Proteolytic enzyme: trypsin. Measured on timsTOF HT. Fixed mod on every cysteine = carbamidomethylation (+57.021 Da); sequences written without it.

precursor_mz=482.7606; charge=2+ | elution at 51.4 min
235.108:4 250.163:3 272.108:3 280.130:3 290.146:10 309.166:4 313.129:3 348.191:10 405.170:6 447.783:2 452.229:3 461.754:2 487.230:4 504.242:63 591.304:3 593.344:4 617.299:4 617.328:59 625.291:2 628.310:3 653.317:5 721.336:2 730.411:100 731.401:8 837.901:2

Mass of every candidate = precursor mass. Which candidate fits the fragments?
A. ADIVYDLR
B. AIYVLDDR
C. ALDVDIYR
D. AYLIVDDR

Answer: D

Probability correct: 0.99
Peak annotations: 235.108 = b2+, 290.146 = y2+, 309.166 = y5++, 348.191 = b3+, 405.170 = y3+, 504.242 = y4+, 617.328 = y5+, 730.411 = y6+